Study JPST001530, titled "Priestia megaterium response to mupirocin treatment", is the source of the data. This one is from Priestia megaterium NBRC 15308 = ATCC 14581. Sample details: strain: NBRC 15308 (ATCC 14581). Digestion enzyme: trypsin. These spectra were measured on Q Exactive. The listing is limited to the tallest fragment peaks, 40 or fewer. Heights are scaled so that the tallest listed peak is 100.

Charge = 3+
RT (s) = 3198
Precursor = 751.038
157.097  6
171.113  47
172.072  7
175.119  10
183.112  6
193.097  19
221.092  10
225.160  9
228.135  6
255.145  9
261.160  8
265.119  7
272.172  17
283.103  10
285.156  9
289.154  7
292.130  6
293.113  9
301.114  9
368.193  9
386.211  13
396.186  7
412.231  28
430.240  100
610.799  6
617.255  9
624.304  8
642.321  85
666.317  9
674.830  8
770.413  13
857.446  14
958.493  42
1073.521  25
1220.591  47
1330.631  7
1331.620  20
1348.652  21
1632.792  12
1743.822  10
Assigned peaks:
* 430.240 = y4
* 642.321 = y6
* 1220.591 = y11
* 171.113 = b2
* 958.493 = y9
* 412.231 = y4-H2O
* 1073.521 = y10
* 1348.652 = y12
* 1331.620 = y12-NH3
* 193.097 = int(GY-CO)
* 272.172 = y2
* 857.446 = y8
* 770.413 = y7
* 1632.792 = y15
* 283.103 = int(EGN-H2O)
* 221.092 = int(GY)
* 175.119 = y1
* 1743.822 = y16-H2O
* 301.114 = int(EGN)
* 666.317 = y12-NH3++
* 293.113 = int(YE)
* 285.156 = int(GNI)
* 255.145 = y2-NH3
* 674.830 = y12++
* 624.304 = y6-H2O
* 1330.631 = y12-H2O
* 172.072 = int(GN)
* 265.119 = int(YE-CO)
* 610.799 = y11++
* 228.135 = int(NI)
* 157.097 = int(VG)
Putative peptide: AVVGYEGNIQFDTSKPDGTPR
Confidence: 0.99
Could also be: none
Mods: none
Molecular formula: C98H151N27O34
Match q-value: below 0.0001
Organism: Priestia megaterium
Precursor neutral mass: 2250.092 Da
Order not fixed by the main ion series: A1-V2, V3-E6, G7-I9, P16-D17, G18-T19